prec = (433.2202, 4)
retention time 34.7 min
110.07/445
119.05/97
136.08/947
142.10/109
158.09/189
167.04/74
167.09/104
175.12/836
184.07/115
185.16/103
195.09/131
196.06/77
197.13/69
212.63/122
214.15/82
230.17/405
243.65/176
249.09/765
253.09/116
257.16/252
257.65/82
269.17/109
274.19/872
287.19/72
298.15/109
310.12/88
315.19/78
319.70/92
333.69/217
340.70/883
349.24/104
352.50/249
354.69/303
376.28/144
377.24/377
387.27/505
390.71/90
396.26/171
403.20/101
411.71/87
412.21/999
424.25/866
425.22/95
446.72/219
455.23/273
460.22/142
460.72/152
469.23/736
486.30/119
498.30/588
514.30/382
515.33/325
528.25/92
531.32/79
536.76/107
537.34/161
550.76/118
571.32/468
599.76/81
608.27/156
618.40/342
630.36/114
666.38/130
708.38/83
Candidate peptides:
  (tmt)-FHGHDNYDQLVR	high, 99%
Mods: a TMT 6/10/11-plex tag on the N-terminus; Elemental formula: C74[13C]4H113N22[15N]O22; Monoisotopic mass: 1728.8535 Da; Precursor error: -1.0 ppm; Bonds covered: 11 of 11; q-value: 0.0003; Termini: one end was not made by the enzyme; Residues whose order the peaks leave open: none
Explained peaks: y1 = 175.12, y2 = 274.19, y3 = 387.27, y4 = 515.33, y5 = 630.36, b1 = 377.24, b2 = 514.30, b2++ = 257.65, b3 = 571.32, b4 = 708.38, b4++ = 354.69, b5++ = 412.21, b6++ = 469.23, b7++ = 550.76, b8++ = 608.27, y1-NH3 = 158.09, y2-NH3 = 257.16, y4-NH3 = 498.30, b5-H2O++ = 403.20, b6-H2O++ = 460.22, b6-NH3++ = 460.72, b8-NH3++ = 599.76, a1 = 349.24, a2 = 486.30, internal-HG-CO = 167.09, internal-HG = 195.09, internal-HD = 253.09, internal-GHD = 310.12, imm. H = 110.07, imm. Y = 136.08, whole tag = 230.17

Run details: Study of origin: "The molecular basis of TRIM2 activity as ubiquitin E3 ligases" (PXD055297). Organisms in this study: Homo sapiens and Mus musculus. The proteins had been digested by trypsin. The method of fragmentation was HCD.